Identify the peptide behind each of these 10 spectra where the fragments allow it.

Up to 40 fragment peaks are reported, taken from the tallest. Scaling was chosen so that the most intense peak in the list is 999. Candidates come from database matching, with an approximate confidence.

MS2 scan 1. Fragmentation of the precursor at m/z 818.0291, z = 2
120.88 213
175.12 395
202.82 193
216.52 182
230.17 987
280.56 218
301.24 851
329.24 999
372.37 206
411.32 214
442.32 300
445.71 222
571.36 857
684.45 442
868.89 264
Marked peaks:
175.12,y(1) +R
329.24,b(1) +(tmt)-V
442.32,b(2) +I
571.36,b(3) +E
684.45,b(4) +L
301.24,a(1)
230.17,intact tag
Likeliest peptide: (tmt)-VIELPLRPLLSR
Probability correct: 0.90
Competing matches: none
Explained intensity: 74%
Cleavages seen: 5 of 11
Measured neutral mass: 1634.044 Da

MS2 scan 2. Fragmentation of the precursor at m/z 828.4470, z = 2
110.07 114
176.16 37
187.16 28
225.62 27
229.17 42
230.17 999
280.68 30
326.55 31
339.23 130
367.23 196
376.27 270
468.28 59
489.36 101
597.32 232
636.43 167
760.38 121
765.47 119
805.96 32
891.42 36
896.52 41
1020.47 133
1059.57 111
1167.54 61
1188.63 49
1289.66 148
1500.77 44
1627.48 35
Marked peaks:
376.27,y(1) +K(tmt)
489.36,y(2) +L
636.43,y(3) +F
765.47,y(4) +E
896.52,y(5) +M
1059.57,y(6) +Y
1188.63,y(7) +E
1289.66,y(8) +T
367.23,b(1) +(tmt)-H
468.28,b(2) +T
597.32,b(3) +E
760.38,b(4) +Y
891.42,b(5) +M
1020.47,b(6) +E
1167.54,b(7) +F
339.23,a(1)
110.07,Imm-H
230.17,intact tag
Likeliest peptide: (tmt)-HTEYMEFLK(tmt)
Probability correct: 0.99
Competing matches: none
Explained intensity: 91%
Cleavages seen: 8 of 8
Measured neutral mass: 1654.879 Da

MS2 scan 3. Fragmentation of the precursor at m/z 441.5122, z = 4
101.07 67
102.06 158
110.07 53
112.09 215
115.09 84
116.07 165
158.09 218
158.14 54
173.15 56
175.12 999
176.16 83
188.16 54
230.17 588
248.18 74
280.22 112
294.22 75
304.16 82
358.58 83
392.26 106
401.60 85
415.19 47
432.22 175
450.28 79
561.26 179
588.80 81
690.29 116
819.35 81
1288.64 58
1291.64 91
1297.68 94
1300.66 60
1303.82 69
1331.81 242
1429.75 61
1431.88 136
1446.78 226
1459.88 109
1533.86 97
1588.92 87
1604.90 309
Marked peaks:
175.12,y(1) +R
304.16,y(2) +E
432.22,y(3) +Q
561.26,y(4) +E
819.35,y(6) +EE
294.22,b(1)^2+ +(tmt)-K(tmt)
358.58,b(3)^3+ +K(tmt)E
401.60,b(4)^3+ +E
1331.81,b(5) +E
1459.88,b(6) +Q
1588.92,b(7) +E
158.09,y(1)-NH3
415.19,y(3)-NH3
1303.82,a(5)
1431.88,a(6)
101.07,Imm-Q
102.06,Imm-E
112.09,Imm-R-NH3
230.17,intact tag
Likeliest peptide: (tmt)-K(tmt)K(tmt)EEEQER
Probability correct: 0.99
Competing matches: none
Explained intensity: 64%
Cleavages seen: 7 of 7
Measured neutral mass: 1762.020 Da

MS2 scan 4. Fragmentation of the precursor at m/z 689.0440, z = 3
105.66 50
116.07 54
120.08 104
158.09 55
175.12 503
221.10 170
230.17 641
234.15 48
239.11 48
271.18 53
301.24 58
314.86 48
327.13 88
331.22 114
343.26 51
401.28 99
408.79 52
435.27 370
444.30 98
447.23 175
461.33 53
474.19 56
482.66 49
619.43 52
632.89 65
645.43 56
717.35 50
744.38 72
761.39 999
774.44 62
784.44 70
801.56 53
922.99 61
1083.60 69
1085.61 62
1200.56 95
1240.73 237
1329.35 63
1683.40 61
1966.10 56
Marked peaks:
175.12,y(1) +R
435.27,y(3) +FL
761.39,y(6) +PND
331.22,b(1) +(tmt)-T
444.30,b(2) +L
801.56,b(3) +K(tmt)
401.28,b(3)^2+
158.09,y(1)-NH3
271.18,y(2)-NH3
1200.56,y(11)-CH4SO
1240.73,b(8)-CH4SO
327.13,int DPN
120.08,Imm-F
230.17,intact tag
Likeliest peptide: (tmt)-TLK(tmt)PGSM(ox)DPNDFLR
Probability correct: 0.90
Competing matches: none
Explained intensity: 67%
Cleavages seen: 6 of 13
Measured neutral mass: 2064.110 Da

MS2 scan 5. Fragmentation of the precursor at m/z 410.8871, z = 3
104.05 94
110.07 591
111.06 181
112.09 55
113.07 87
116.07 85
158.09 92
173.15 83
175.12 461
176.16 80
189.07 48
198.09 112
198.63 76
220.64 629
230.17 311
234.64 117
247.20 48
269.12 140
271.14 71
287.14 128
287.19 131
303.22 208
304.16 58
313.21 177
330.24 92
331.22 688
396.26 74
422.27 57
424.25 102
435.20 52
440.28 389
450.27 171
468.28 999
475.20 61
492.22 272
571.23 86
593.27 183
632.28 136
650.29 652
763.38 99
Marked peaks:
175.12,y(1) +R
304.16,y(2) +E
435.20,y(3) +M
492.22,y(4) +G
593.27,y(5) +T
650.29,y(6) +G
763.38,y(7) +L
331.22,b(1) +(tmt)-T
468.28,b(2) +H
234.64,b(2)^2+
158.09,y(1)-NH3
287.14,y(2)-NH3
475.20,y(4)-NH3
632.28,y(6)-H2O
450.27,b(2)-H2O
303.22,a(1)
440.28,a(2)
189.07,int GM
104.05,Imm-M
110.07,Imm-H
112.09,Imm-R-NH3
230.17,intact tag
Likeliest peptide: (tmt)-THLGTGMER
Probability correct: 0.99
Competing matches: none
Explained intensity: 72%
Cleavages seen: 8 of 8
Measured neutral mass: 1229.639 Da

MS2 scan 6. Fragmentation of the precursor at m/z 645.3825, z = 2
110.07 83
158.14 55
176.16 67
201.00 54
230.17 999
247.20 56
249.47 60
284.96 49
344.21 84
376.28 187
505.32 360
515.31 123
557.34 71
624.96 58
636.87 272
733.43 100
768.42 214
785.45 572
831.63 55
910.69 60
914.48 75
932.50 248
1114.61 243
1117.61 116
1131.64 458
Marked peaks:
376.28,y(1) +K(tmt)
505.32,y(2) +E
733.43,y(4) +LD
344.21,b(1) +(tmt)-N
557.34,b(3) +GR
785.45,b(5) +LD
914.48,b(6) +E
768.42,b(5)-NH3
636.87,prec-NH3^2+
230.17,intact tag
Likeliest peptide: (tmt)-NGRLDEK(tmt)
Probability correct: 0.45
Competing matches: none
Measured neutral mass: 1288.750 Da

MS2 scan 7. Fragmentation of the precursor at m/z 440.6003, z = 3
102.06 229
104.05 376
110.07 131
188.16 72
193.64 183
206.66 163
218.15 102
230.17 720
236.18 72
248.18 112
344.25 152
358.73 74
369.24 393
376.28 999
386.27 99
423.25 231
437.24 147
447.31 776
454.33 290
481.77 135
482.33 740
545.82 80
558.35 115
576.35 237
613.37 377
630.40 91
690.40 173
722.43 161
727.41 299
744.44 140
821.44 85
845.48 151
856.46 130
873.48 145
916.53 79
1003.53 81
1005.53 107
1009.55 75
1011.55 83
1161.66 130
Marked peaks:
376.28,y(1) +K(tmt)
447.31,y(2) +A
576.35,y(3) +E
690.40,y(4) +N
821.44,y(5) +M
386.27,b(1) +(tmt)-R
193.64,b(1)^2+
630.40,b(3) +IM
744.44,b(4) +N
873.48,b(5) +E
437.24,b(5)^2+
558.35,y(3)-H2O
482.33,b(2)-NH3
613.37,b(3)-NH3
727.41,b(4)-NH3
856.46,b(5)-NH3
845.48,a(5)
102.06,Imm-E
104.05,Imm-M
230.17,intact tag
Likeliest peptide: (tmt)-RIMNEAK(tmt)
Probability correct: 0.95
Competing matches: none
Explained intensity: 70%
Cleavages seen: 6 of 6
Measured neutral mass: 1318.779 Da

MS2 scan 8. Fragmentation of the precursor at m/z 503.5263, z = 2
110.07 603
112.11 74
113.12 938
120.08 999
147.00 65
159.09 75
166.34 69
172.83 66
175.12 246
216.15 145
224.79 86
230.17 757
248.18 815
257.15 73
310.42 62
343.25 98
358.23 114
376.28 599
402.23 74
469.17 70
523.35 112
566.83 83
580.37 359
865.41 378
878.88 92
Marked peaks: no ion series assigned
Likeliest peptide: no reliable match
Measured neutral mass: 1005.038 Da

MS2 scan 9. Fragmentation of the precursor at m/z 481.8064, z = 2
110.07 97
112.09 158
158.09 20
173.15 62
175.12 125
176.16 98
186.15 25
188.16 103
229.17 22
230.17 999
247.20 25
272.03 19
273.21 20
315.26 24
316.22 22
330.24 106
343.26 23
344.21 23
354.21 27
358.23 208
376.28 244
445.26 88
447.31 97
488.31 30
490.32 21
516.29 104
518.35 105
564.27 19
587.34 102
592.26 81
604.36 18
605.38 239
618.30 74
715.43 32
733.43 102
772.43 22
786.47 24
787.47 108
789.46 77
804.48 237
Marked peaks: no ion series assigned
Likeliest peptide: none found
Measured neutral mass: 961.598 Da

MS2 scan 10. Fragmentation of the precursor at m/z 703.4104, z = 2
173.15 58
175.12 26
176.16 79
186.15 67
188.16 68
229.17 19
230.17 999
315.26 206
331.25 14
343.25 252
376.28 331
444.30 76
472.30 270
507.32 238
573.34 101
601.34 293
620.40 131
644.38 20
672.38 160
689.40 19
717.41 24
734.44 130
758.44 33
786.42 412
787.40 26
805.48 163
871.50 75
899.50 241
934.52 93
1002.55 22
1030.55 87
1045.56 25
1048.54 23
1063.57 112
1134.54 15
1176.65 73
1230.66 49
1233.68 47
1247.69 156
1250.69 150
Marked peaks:
376.28,y(1) +K(tmt)
507.32,y(2) +M
620.40,y(3) +I
734.44,y(4) +N
934.52,y(6) +AE
1063.57,y(7) +E
343.25,b(1) +(tmt)-I
472.30,b(2) +E
672.38,b(4) +AE
786.42,b(5) +N
899.50,b(6) +I
1030.55,b(7) +M
717.41,y(4)-NH3
1045.56,y(7)-H2O
315.26,a(1)
444.30,a(2)
644.38,a(4)
871.50,a(6)
1002.55,a(7)
230.17,intact tag
Likeliest peptide: (tmt)-IEAENIMK(tmt)
Probability correct: 0.40
Competing matches: (tmt)-IAEENIMK(tmt) (0.35)
Two adjacent residues could be the other way round.
Measured neutral mass: 1404.806 Da

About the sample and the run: This one is from Homo sapiens. Proteolysis: trypsin.